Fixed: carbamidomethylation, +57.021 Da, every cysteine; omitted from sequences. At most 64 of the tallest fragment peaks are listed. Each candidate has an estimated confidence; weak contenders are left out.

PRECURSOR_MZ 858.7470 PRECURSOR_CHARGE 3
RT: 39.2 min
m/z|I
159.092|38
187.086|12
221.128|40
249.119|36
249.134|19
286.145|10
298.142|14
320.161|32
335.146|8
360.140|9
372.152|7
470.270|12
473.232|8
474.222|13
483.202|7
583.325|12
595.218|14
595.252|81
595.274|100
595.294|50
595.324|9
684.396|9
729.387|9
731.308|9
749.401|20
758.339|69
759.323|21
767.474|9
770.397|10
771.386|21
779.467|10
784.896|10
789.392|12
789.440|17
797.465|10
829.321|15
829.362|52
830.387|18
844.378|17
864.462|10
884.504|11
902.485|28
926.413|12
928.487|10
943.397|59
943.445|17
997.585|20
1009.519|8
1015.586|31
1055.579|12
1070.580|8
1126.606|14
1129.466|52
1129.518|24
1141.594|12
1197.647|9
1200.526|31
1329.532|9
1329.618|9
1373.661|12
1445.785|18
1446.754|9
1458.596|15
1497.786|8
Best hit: TFAPTSALILTEEAWNAYPYCR (0.99)
Elemental formula: C118H172N28O35S
Calculated mass: 2573.2261 Da
Precursor mass error: -2.7 ppm
Backbone bonds with an ion: 12 of 21
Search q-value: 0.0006
Neutral mass: 2573.219 Da
Matched peaks: 159.092 [W immonium], 221.128 [a2], 249.119 [b2], 298.142 [y4(2+)], 320.161 [b3], 335.146 [y2], 360.140 [int TEE], 595.274 [y4], 758.339 [y5], 829.362 [y6], 884.504 [b9-H2O], 902.485 [b9], 943.397 [y7], 997.585 [b10-H2O], 1015.586 [b10], 1129.466 [y8], 1200.526 [y9], 1458.596 [y11]

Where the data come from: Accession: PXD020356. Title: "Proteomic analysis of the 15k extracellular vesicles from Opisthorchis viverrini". Origin (species): Opisthorchis viverrini. The sample: material: extracellular vesicles pelleting at 15,000 g (microvesicles); extract: EV cargo (luminal) proteins. Cleavage enzyme: trypsin. Instrument used: TripleTOF 6600.